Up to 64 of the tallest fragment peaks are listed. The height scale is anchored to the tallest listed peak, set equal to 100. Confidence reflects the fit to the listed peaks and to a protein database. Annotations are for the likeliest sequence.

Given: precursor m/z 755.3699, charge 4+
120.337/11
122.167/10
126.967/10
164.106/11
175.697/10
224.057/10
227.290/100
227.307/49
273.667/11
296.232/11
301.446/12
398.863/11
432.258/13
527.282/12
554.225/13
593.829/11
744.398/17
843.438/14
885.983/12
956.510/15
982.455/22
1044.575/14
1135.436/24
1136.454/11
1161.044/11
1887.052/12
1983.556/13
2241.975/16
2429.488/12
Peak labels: 432.26 [y(4)]; 843.44 [y(8)]; 956.51 [y(9) +L]; 744.40 [y(14)++]; 885.98 [y(17)++ +ALV]; 1044.58 [y(20)++ +GFI]; 1135.44 [b(10)]; 982.46 [b(18)++]
Rank 1: IDMGC[+45.9877]HIDGFIALVGHTHVLQEGPLSGR 0.90
Mods: methylthio (MMTS) blocking on C5
Chemical formula: C131H208N38O38S3
Theoretical neutral mass: 3017.4674 Da
Precursor mass error: -5.6 ppm
Bonds covered: 8 of 27
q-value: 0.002
Protein's organism: Arabidopsis thaliana
Order not fixed by the main ion series: I1-D8, G9-F10, A12-V14, G15-H18, Q21-P24, L25-R28

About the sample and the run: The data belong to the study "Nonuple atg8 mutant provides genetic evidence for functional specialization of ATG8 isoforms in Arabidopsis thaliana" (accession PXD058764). Species of origin: Arabidopsis thaliana. Sample conditions: strain: Col-0; material: seedlings, 7-day-old; extract: streptavidin pull-down of biotinylated proteins, on-bead trypsin digest. The proteins had been digested by trypsin. Measured on Orbitrap Exploris 480 (HCD).